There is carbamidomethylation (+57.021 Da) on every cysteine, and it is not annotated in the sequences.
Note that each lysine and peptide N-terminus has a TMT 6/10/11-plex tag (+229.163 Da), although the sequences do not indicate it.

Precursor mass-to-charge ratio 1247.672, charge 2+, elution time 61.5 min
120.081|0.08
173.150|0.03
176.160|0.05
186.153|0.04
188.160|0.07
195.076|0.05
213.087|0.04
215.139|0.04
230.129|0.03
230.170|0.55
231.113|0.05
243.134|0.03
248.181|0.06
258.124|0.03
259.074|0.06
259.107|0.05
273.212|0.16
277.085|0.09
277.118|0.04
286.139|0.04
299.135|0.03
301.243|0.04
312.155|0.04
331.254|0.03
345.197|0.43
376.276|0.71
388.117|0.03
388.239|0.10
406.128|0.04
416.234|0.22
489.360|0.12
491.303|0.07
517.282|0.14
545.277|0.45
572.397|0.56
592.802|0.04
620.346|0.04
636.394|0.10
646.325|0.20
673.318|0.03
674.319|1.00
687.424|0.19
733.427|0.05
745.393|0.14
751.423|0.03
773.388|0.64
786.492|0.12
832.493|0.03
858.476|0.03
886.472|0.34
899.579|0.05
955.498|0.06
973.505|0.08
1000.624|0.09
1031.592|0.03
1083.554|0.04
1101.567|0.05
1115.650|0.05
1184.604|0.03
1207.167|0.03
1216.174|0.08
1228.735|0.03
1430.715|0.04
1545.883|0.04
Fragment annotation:
215.14 → internal TI
230.17 → whole tag
345.20 → b1
376.28 → y1
388.24 → a2
416.23 → b2
489.36 → y2
517.28 → a3
545.28 → b3
572.40 → y3-CH4SO
636.39 → y3
646.33 → a4
674.32 → b4
687.42 → y4-CH4SO
745.39 → a5
751.42 → y4
773.39 → b5
786.49 → y5-CH4SO
858.48 → a6
886.47 → b6
899.58 → y6-CH4SO
955.50 → b7-H2O
973.51 → b7
1000.62 → y7-CH4SO
1083.55 → b8-H2O
1101.57 → b8
1115.65 → y8-CH4SO
1184.60 → b9-H2O
1228.74 → y9-CH4SO
1430.72 → b11
Rank 1: DAEEVISQTIDTIVDM(ox)IK (99%)
Molecular formula: C102[13C]8H186N22[15N]2O38S
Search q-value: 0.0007
Species: Mus musculus
Precursor neutral mass: 2493.329 Da

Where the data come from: The sample under study is from Mus musculus. Recorded for this sample: strain: C57BL/6 background; material: tibialis anterior muscle; health: mixed: healthy and Duchenne muscular dystrophy models; multiplexed genotypes: wild type, mdx, mdx52 (3 mice each); fraction: IEF fraction 07. Proteins were digested with trypsin. Measured on Q Exactive (HCD).